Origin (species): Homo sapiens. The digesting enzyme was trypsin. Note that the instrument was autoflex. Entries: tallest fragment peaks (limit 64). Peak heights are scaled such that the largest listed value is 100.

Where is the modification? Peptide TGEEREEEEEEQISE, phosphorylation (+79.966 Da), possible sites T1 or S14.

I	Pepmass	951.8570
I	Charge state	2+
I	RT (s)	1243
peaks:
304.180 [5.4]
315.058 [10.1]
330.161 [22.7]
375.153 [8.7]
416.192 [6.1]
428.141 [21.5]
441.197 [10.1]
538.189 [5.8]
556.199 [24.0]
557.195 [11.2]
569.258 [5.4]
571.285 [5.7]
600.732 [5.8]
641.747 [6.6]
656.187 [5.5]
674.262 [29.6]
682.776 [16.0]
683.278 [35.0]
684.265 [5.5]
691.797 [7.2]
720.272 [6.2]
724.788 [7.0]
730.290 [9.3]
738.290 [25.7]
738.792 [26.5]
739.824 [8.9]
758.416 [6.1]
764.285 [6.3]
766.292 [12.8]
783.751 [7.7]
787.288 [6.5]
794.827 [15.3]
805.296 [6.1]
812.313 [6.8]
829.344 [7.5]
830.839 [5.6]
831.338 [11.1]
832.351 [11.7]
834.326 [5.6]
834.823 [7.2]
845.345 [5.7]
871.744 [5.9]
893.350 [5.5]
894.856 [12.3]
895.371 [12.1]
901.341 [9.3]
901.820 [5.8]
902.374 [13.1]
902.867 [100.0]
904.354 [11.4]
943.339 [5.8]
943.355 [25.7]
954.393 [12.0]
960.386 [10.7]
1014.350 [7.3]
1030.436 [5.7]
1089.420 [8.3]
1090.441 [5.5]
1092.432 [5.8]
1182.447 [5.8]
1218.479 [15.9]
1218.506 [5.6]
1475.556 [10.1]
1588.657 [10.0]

y4 at 556.199, b11++ at 674.262 and b12++ at 738.290: consistent with S14, not with T1. TGEEREEEEEEQIS(+79.97)E, with S14 as the site.

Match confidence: secure, 99%
Peak labels: 902.867 [precursor-H3PO4++] | 674.262 [b11++] | 738.792 [b12++ M+1] | 943.355 [b8-NH3] | 738.290 [b12++] | 556.199 [y4] | 330.161 [y3-H3PO4] | 428.141 [y3] | 1218.479 [b10] | 794.827 [b13++] | 831.338 [b7] | 960.386 [b8] | 1475.556 [b12] | 315.058 [y2] | 1588.657 [b13] | 901.341 [y14++] | 1089.420 [b9] | 829.344 [b14-H3PO4++] | 538.189 [y4-H2O] | 943.339 [y7] | 600.732 [b10-H2O++] | 845.345 [y7-H3PO4]